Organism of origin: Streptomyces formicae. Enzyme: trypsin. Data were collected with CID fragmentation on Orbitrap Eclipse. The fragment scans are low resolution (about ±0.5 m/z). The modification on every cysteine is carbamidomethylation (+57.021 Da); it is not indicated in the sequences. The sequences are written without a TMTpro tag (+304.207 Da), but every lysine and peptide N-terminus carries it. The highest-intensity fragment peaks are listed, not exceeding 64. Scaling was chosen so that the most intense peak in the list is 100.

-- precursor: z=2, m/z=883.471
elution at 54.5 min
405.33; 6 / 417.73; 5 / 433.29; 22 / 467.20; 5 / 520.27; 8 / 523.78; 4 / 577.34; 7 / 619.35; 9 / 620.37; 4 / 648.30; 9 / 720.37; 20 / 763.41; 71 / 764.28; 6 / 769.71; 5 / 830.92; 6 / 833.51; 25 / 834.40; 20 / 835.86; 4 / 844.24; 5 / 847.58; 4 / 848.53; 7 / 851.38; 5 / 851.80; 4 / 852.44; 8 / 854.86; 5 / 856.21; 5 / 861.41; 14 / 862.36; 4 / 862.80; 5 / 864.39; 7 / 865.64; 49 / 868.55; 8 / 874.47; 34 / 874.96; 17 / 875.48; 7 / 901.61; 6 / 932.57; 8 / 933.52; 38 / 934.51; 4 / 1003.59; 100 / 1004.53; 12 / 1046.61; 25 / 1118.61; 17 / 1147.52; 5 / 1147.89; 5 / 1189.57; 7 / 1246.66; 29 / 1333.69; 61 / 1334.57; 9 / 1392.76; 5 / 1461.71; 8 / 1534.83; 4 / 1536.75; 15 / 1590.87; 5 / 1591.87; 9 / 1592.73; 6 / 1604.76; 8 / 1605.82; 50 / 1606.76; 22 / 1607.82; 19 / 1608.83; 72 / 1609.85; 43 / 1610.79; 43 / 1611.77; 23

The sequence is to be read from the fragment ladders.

Precursor: m/z 883.471; charge: 2+; neutral mass: 1764.927 Da.

The y series goes from the C-terminus, and its starting value is water plus a proton (19.018):
y(n) 619.35: +600.33 = residues left unassigned
y(n) 720.37: +101.02 = T
y(n) 833.51: +113.14 = L/I
y(n) 932.57: +99.06 = V
y(n) 1003.59: +71.02 = A
y(n) 1118.61: +115.02 = D
y(n) 1189.57: +70.96 = A
y(n) 1246.66: +57.09 = G
y(n) 1333.69: +87.03 = S
Step from the final y ion to the whole peptide (MH+): 432.24 = Q with the terminal +304.21

Stepping through the b ions from the N-terminus, beginning from a proton (1.007):
b1 433.29: +432.28 = Q with the terminal +304.21
b2 520.27: +86.98 = S
b3 577.34: +57.07 = G
b4 648.30: +70.96 = A
b5 763.41: +115.11 = D
b6 834.40: +70.99 = A
b7 933.52: +99.12 = V
b8 1046.61: +113.09 = L/I
b9 1147.52: +100.91 = T
b(n) 1392.76: +245.24 = a gap that fits M + N (order open)
b(n) 1534.83: +142.07 = tentatively A + A
b(n) 1591.87: +57.04 = G
Delta mass, final b ion to full peptide (MH+ minus water): 156.05 = R

Reading, N- to C-terminus: QSGADAVLT[245.24 Da][142.07 Da]GR (unresolved stretches are given as masses). L = Leu or Ile.

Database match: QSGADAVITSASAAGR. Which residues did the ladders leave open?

SAS accounts for the 245.24 gap (calc. 245.101).
AA accounts for the 142.07 gap (calc. 142.074).
Total: 1764.929 Da calculated, 1764.927 Da from the precursor.

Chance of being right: 99%
Marked peaks: 405.33 (a1), 433.29 (b1), 520.27 (b2), 577.34 (b3), 619.35 (y7), 648.30 (b4), 720.37 (y8), 763.41 (b5), 764.28 (b5 iso1), 833.51 (y9), 834.40 (b6), 874.47 (parent-H2O++), 932.57 (y10), 933.52 (b7), 934.51 (b7 iso1), 1003.59 (y11), 1004.53 (y11 iso1), 1046.61 (b8), 1118.61 (y12), 1147.52 (b9), 1189.57 (y13), 1246.66 (y14), 1333.69 (y15), 1334.57 (y15 iso1), 1392.76 (b12), 1534.83 (b14), 1591.87 (b15), 1592.73 (b15 iso1)